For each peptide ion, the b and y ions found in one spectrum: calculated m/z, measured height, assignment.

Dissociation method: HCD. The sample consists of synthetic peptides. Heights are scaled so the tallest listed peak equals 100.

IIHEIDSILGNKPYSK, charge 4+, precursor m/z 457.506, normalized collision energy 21
147.113 2 y(1)+
227.175 1 b(2)+
234.145 1 y(2)+
247.634 1 y(4)++
302.840 10 y(8)+++
303.684 1 b(5)++
340.534 2 y(9)+++
361.198 8 b(6)++
364.234 1 b(3)+
368.703 3 y(6)++
369.545 1 y(10)+++
397.208 42 y(3)+
397.214 42 y(7)++
404.714 5 b(7)++
445.582 1 y(12)+++
453.756 100 y(8)++
461.256 2 b(8)++
493.277 3 b(4)+
494.261 5 y(4)+
510.298 7 y(9)++
517.798 1 b(9)++
534.282 5 y(14)+++
553.814 11 y(10)++
571.977 9 y(15)+++
606.361 2 b(5)+
611.327 7 y(11)++
622.356 1 y(5)+
721.388 4 b(6)+
732.391 1 y(13)++
736.399 1 y(6)+
793.420 3 y(7)+
808.420 20 b(7)+
906.504 1 y(8)+
921.504 5 b(8)+

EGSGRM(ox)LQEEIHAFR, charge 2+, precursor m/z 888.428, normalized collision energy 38
175.119 100 y(1)+
322.187 24 y(2)+
393.224 23 y(3)+
487.226 28 b(5)+
530.283 36 y(4)+
643.367 46 y(5)+
692.320 10 b(12)++
772.410 30 y(6)+
901.453 25 y(7)+
1029.511 40 y(8)+
1142.595 40 y(9)+
1246.573 12 b(11)+

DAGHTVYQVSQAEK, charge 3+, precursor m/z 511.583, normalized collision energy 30
147.113 16 y(1)+
187.071 6 b(2)+
244.093 4 b(3)+
276.155 8 y(2)+
281.645 6 y(5)++
291.138 2 b(6)++
331.179 4 y(6)++
347.193 17 y(3)+
372.669 13 b(7)++
395.209 3 y(7)++
436.698 17 b(8)++
475.251 10 y(4)+
476.740 3 y(8)++
482.199 13 b(5)+
486.233 3 b(9)++
562.283 100 y(5)+
581.268 49 b(6)+
629.297 3 b(12)++
661.352 77 y(6)+
673.839 3 y(12)++
744.331 36 b(7)+
789.410 16 y(7)+
872.390 27 b(8)+
952.473 3 y(8)+
971.458 2 b(9)+

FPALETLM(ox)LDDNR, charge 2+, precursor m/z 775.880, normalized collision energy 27
175.119 11 y(1)+
245.128 58 b(2)+
289.162 79 y(2)+
316.166 85 b(3)+
404.189 27 y(3)+
429.250 41 b(4)+
519.216 24 y(4)+
558.292 37 b(5)+
618.300 7 y(10)++
632.300 31 y(5)+
653.819 3 y(11)++
659.340 11 b(6)+
702.345 100 y(12)++
772.424 10 b(7)+
779.335 48 y(6)+
892.419 38 y(7)+
919.459 6 b(8)+
993.467 73 y(8)+
1032.543 5 b(9)+
1122.510 83 y(9)+
1147.570 6 b(10)+
1235.594 47 y(10)+
1262.597 12 b(11)+
1306.631 55 y(11)+
1403.683 3 y(12)+

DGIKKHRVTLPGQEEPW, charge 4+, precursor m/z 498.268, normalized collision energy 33
173.056 2 b(2)+
205.097 67 y(1)+
286.140 2 b(3)+
302.150 100 y(2)+
383.568 4 b(10)+++
415.919 6 b(11)+++
418.248 2 b(7)++
434.926 5 b(12)+++
477.612 8 b(13)+++
518.307 9 b(9)++
520.627 6 b(14)+++
542.330 3 b(5)+
574.849 74 b(10)++
623.375 3 b(11)++
651.886 39 b(12)++
715.915 43 b(13)++
780.436 29 b(14)++
844.958 6 b(15)++
1148.690 2 b(10)+

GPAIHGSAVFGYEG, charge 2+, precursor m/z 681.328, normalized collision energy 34
155.081 6 b(2)+
205.082 21 y(2)+
226.119 13 b(3)+
339.203 3 b(4)+
425.167 2 y(4)+
476.262 28 b(5)+
497.759 3 b(11)++
533.283 11 b(6)+
572.235 6 y(5)+
620.315 11 b(7)+
691.352 39 b(8)+
790.421 62 b(9)+
886.394 7 y(9)+
937.489 30 b(10)+
994.510 100 b(11)+
1023.453 2 y(10)+
1157.574 27 b(12)+

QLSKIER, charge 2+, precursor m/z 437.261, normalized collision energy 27
175.119 27 y(1)+
242.150 13 b(2)+
273.174 6 y(4)++
304.162 21 y(2)+
316.690 21 y(5)++
373.232 10 y(6)++
417.246 41 y(3)+
545.341 14 y(4)+
632.373 100 y(5)+
745.457 11 y(6)+

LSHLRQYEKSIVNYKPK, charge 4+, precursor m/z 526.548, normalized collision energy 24
147.113 23 y(1)+
201.123 48 b(2)+
244.166 24 y(2)+
268.166 13 y(4)++
304.187 12 b(5)++
325.187 7 y(5)++
338.182 12 b(3)+
368.217 8 b(6)++
372.261 8 y(3)+
374.721 15 y(6)++
449.748 5 b(7)++
451.266 7 b(4)+
452.586 9 b(11)+++
474.779 7 y(8)++
485.609 25 b(12)+++
514.270 20 b(8)++
523.623 11 b(13)+++
535.324 19 y(4)+
551.642 19 y(13)+++
578.317 12 b(9)++
589.337 42 y(14)+++
603.348 10 y(10)++
621.833 16 b(10)++
635.023 100 y(15)+++
649.367 52 y(5)+
653.027 8 b(16)+++
664.034 95 y(16)+++
678.375 12 b(11)++
727.909 8 b(12)++
748.435 13 y(6)+
866.462 8 b(14)++

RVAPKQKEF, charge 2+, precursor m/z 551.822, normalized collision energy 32
166.086 4 y(1)+
327.214 38 b(3)+
340.714 12 b(6)++
404.761 65 b(7)++
423.224 29 y(3)+
469.283 100 b(8)++
551.282 13 y(4)+
680.420 59 b(6)+
776.430 10 y(6)+
808.515 20 b(7)+

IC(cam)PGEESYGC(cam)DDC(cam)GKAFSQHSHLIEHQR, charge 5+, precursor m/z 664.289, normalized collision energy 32
175.119 17 y(1)+
274.122 51 b(2)+
303.178 9 y(2)+
428.196 6 b(4)+
440.236 20 y(3)+
466.757 11 y(7)++
510.273 16 y(8)++
557.239 12 b(5)+
569.279 20 y(4)+
578.802 13 y(9)++
592.308 4 y(15)+++
645.652 19 y(16)+++
682.363 29 y(5)+
683.994 15 y(17)+++
686.281 8 b(6)+
686.347 12 y(11)++
722.336 25 y(18)+++
759.882 16 y(12)++
773.313 14 b(7)+
775.680 24 y(19)+++
794.687 100 y(20)+++
849.041 21 y(21)+++
859.448 6 y(14)++
878.052 14 y(22)+++
887.958 16 y(15)++
932.506 16 y(7)+
967.974 10 y(16)++
1019.538 13 y(8)+
1025.487 7 y(17)++
1083.001 6 y(18)++
1191.527 5 y(20)++

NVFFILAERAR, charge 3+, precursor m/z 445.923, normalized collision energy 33
175.119 22 y(1)+
201.632 2 y(3)++
214.119 6 b(2)+
246.156 2 y(2)+
358.214 9 y(6)++
402.257 2 y(3)+
414.756 16 y(7)++
488.290 42 y(8)++
561.825 100 y(9)++
602.337 7 y(5)+
611.359 5 y(10)++
715.421 6 y(6)+
828.505 3 y(7)+

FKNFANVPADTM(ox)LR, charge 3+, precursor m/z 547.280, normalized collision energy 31
175.119 8 y(1)+
276.171 4 b(2)+
288.203 2 y(2)+
361.679 7 y(6)++
361.685 7 b(6)++
390.214 2 b(3)+
410.205 100 y(7)++
411.219 7 b(7)++
536.286 14 y(4)+
537.282 5 b(4)+
603.301 2 b(11)++
608.319 6 b(5)+
651.313 27 y(5)+
722.350 57 y(6)+
722.362 57 b(6)+
819.403 96 y(7)+
821.430 20 b(7)+